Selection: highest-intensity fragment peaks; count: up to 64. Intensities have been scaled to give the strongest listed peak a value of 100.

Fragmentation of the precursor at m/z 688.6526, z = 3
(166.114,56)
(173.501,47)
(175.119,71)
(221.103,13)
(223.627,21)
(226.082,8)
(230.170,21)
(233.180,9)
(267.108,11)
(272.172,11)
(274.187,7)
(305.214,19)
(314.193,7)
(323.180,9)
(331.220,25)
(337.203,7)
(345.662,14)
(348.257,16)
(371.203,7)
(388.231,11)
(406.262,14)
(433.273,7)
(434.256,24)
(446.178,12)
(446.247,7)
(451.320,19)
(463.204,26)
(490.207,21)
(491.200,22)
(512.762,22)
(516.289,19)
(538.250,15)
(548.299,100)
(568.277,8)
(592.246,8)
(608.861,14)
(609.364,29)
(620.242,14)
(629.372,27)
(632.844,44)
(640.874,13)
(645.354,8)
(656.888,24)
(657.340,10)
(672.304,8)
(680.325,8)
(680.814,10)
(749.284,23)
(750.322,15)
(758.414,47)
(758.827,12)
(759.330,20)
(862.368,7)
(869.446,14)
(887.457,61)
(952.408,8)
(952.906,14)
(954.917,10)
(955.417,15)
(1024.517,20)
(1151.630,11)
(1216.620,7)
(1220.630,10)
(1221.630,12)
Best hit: [TMTpro]-ENPPVEDSSDEDDRR
Posterior probability: 99%
Competing matches: none
Molecular formula: C76[13C]7H131N23[15N]2O36; Calculated monoisotopic mass: 2062.9364 Da; Share of listed intensity explained: 37%; Bonds covered: 8 of 14; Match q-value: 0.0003; From protein: dolichyl-diphosphooligosaccharide--protein glycotransferase (Stt3b, A0ABK0L9F4); Location: 489-503; Species: Rattus norvegicus; Observed mass: 2062.936 Da; Residues whose order the peaks leave open: P4-D7, S8-D10, E11-D12
Fragment assignments: b2 (548.30) | y1 (175.12) | y2++ (166.11) | y2 (331.22) | b1 (434.26) | y8++ (490.21) | y3++ (223.63) | y13++ M+1 (759.33) | cleaved tag (305.21) | int PPVED (538.25) | y13-NH3++ (750.32) | y5++ (345.66) | a1 (406.26) | y13++ (758.83) | b3 (645.35) | y5-H2O (672.30) | y3 (446.25) | y2-NH3 (314.19)

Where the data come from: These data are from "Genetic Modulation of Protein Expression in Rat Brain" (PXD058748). Derived from Rattus norvegicus. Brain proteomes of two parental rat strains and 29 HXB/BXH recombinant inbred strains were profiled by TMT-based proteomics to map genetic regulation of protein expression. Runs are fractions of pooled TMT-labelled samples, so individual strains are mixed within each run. Proteins were proteolysed with trypsin. Mass spectrometer: Orbitrap Fusion. Fragmentation method: HCD.